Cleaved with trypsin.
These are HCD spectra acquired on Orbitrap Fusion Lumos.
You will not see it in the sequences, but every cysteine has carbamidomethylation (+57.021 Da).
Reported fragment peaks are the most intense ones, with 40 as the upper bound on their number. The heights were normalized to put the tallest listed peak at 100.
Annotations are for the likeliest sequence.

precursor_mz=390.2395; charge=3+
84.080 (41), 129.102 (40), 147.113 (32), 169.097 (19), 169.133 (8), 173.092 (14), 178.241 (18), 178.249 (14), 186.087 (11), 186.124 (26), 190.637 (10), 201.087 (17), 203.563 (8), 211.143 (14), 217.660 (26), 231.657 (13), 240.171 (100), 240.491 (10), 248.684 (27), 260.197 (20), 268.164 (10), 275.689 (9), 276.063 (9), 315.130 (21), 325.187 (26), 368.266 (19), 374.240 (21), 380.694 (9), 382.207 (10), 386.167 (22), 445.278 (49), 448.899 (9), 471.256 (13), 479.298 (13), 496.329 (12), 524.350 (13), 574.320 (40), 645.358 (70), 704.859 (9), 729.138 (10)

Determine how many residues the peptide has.
Its length is 11 residues.

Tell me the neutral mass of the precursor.
Multiplying (m/z − 1.00728) by 3 gives a neutral mass of 1167.697 Da.

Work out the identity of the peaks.
| m/z | ion |
|---|---|
| 240.171 | b2-NH3 |
| 645.358 | y6 |
| 445.278 | y4 |
| 84.080 | immonium K-NH3 |
| 129.102 | b2^2 |
| 574.320 | y5 |
| 147.113 | y1 |
| 386.167 | int. AEAN |
| 315.130 | int. EAN |
| 374.240 | y3 |
| 260.197 | y2 |
| 169.097 | int. PA |
| 201.087 | int. AE |
| 173.092 | int. AE-CO |
| 524.350 | b5 |
| 186.087 | int. AN |
| 268.164 | int. PAV |

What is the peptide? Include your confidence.
KKPAVAEANIK - 99%